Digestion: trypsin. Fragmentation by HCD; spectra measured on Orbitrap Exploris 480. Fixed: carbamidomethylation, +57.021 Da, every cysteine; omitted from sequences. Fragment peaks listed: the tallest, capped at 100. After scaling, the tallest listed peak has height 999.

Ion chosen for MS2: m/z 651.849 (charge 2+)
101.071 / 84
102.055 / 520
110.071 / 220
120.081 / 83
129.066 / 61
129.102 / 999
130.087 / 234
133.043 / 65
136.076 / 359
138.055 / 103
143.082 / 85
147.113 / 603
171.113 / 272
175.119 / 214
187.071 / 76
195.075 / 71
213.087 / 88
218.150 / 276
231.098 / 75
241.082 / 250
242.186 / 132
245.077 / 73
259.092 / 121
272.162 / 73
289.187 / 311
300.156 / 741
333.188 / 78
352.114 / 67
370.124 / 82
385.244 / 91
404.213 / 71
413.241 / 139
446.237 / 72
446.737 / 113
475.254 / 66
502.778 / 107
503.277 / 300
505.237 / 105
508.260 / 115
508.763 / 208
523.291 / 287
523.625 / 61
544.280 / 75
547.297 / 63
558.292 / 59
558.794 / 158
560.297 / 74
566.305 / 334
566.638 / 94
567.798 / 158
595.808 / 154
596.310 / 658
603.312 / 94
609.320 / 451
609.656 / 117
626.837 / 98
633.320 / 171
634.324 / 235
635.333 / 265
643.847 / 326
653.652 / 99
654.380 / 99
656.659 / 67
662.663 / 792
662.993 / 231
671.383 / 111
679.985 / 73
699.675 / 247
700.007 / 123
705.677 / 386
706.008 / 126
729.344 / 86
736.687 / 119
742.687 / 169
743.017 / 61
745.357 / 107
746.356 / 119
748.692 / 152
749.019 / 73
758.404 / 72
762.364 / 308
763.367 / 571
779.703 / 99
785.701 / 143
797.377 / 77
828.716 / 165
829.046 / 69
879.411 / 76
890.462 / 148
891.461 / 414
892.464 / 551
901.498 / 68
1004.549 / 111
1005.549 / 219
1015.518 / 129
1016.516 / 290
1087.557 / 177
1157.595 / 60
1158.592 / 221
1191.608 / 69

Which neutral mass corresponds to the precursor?
The neutral mass is 1301.683 Da, from (m/z − 1.00728) × 2.

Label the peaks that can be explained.
y(1) 147.113, y(2) 218.150, y(3) 289.187, y(4) 404.213, y(5) 475.254, y(7) 633.320, y(8) 762.364, y(9) 890.462, b(2) 171.113, b(3) 300.156, b(4) 413.241, y(1)-H2O 129.102, y(1)-NH3 130.087, a(3) 272.162, a(4) 385.244, imm E 102.055

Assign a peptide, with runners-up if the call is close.
LGELKESAADAAK
Chance of being right: 99%
Lower-ranked matches: nothing close

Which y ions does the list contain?
y1, y2, y3, y4, y5, y7, y8 and y9.

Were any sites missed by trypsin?
1 missed: after K5.

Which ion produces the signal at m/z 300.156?
m/z 300.156 = b(3); the first 3 residues (LGE), charge 1+.